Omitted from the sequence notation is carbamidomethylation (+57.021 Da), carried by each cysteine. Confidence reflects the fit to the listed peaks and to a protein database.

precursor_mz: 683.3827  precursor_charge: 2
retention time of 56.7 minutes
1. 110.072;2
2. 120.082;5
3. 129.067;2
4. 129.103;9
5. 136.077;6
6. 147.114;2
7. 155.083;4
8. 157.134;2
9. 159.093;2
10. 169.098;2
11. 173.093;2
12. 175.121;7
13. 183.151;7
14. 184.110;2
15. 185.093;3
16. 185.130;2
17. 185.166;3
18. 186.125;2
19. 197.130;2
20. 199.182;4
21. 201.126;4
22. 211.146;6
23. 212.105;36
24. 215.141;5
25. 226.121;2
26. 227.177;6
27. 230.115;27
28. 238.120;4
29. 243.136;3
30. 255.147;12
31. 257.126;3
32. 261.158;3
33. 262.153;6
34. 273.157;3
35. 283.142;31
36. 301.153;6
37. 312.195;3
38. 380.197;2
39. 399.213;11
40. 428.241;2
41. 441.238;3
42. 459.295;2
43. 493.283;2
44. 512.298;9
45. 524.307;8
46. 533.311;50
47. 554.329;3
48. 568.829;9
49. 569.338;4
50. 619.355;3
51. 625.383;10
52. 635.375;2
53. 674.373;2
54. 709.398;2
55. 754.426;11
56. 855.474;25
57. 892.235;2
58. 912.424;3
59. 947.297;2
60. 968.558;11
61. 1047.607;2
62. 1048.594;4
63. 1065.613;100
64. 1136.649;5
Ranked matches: {"GATAPLTELLHSR": "99%"}
PTMs: none; Formula: C59H100N18O19; Monoisotopic mass: 1364.7412 Da; Error: +7.0 ppm; Matched intensity: 84%; Protein: Catenin beta-1 (CTNNB1, P35222); Position in protein: 635-647; Protein's organism: Homo sapiens; Measured neutral mass: 1364.751 Da; Order taken from the database: G1-A2
Fragment assignments:
| m/z | ion |
|---|---|
| 110.07 | H immonium |
| 129.07 | b2 |
| 155.08 | int AT-H2O |
| 169.10 | int AP |
| 173.09 | int AT |
| 175.12 | y1 |
| 183.15 | int PL-CO |
| 197.13 | int LT-H2O |
| 199.18 | int LL-CO |
| 211.15 | int PL |
| 212.11 | b3-H2O |
| 215.14 | int LT |
| 227.18 | int LL |
| 230.12 | b3 |
| 243.14 | int EL |
| 262.15 | y2 |
| 273.16 | a4 |
| 283.14 | b4-H2O |
| 301.15 | b4 |
| 312.20 | int PLT |
| 380.20 | b5-H2O |
| 399.21 | y3 |
| 428.24 | y7++ |
| 441.24 | int PLTE |
| 493.28 | b6-H2O |
| 512.30 | y4 |
| 524.31 | y9-H2O++ |
| 533.31 | y9++ |
| 568.83 | y10++ |
| 619.36 | y11++ |
| 625.38 | y5 |
| 674.37 | prec-H2O++ |
| 754.43 | y6 |
| 855.47 | y7 |
| 968.56 | y8 |
| 1047.61 | y9-H2O |
| 1048.59 | y9-NH3 |
| 1065.61 | y9 |
| 1136.65 | y10 |

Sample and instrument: Taxon: Homo sapiens. How were the ions fragmented? By HCD.